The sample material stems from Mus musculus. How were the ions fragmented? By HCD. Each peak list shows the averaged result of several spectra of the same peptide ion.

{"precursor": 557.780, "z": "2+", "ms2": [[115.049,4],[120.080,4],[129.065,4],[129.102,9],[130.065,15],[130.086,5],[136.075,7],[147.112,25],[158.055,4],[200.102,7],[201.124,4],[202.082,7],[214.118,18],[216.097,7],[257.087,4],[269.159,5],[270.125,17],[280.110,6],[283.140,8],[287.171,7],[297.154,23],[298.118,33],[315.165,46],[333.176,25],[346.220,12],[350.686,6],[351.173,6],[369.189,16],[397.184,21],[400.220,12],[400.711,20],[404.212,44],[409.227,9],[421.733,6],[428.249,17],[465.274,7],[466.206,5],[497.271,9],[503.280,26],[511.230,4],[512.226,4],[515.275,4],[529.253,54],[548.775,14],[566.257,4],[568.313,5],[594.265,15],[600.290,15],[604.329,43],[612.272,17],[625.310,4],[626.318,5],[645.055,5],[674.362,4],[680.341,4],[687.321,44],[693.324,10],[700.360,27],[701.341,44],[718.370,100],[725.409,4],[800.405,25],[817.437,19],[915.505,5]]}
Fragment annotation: y7 at 718.370, y3-H2O at 315.165, y4 at 404.212, y7-NH3 at 701.341, y6 at 604.329, b2 at 298.118, y7-H2O at 700.360, y5 at 503.280, y3 at 333.176, y8-NH3 at 800.405, y1 at 147.112, b3 at 397.184, y8-NH3²⁺ at 400.711, y8 at 817.437, internal VN at 214.118, a2 at 270.125, b5 at 612.272, a3 at 369.189, b5-H2O at 594.265, parent-H2O²⁺ at 548.775, y8-H2O²⁺ at 400.220, y1-H2O at 129.102, y8²⁺ at 409.227, internal NT at 216.097, y7-NH3²⁺ at 351.173, y7-H2O²⁺ at 350.686, b2-H2O at 280.110, y1-NH3 at 130.086, b4 at 511.230, internal AG at 129.065, internal TV at 201.124
Shortlist:
* Q[-17.0265]WVNTVAGEK, probability 0.99
Chemical formula: C50H75N13O16 | Theoretical neutral mass: 1113.5455 Da | Explained intensity: 67% | Bonds covered: 7 of 9 | Protein's organism: Mus musculus | Order taken from the database: Q1-W2, G8-E9